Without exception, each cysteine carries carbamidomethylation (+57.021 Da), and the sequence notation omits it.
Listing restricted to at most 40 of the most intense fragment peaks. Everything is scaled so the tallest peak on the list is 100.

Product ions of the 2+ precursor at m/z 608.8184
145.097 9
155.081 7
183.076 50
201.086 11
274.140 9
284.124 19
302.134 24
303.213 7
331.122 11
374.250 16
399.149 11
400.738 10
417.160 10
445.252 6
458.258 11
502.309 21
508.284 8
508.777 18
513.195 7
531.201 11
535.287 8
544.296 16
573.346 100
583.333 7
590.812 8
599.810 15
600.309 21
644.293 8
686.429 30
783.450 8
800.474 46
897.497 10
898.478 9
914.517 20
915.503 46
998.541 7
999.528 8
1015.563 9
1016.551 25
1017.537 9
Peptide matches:
1. (+43.01)-SATNNIAQARK	0.90
PTMs: carbamylation on the N-terminus
Molecular formula: C48H85N19O18
Calculated monoisotopic mass: 1215.6320 Da
Protein match: Guanine nucleotide-binding protein G(I)/G(S)/G(O) subunit gamma-7 (GNG7, O60262)
Residues: 2-12
Organism: Homo sapiens
Ions assigned:
- 303.213: y2 +RK
- 374.250: y3 +A
- 502.309: y4 +Q
- 573.346: y5 +A
- 686.429: y6 +I
- 800.474: y7 +N
- 400.738: y7^2
- 914.517: y8 +N
- 1015.563: y9 +T
- 508.284: y9^2
- 644.293: b6
- 783.450: y7-17
- 897.497: y8-17
- 998.541: y9-17
- 535.287: y10-17^2
- 599.810: precursor-18^2
- 600.309: precursor-17^2

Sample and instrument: The sample was taken from Homo sapiens. Cleaved with trypsin. The peptide ions were fragmented by HCD.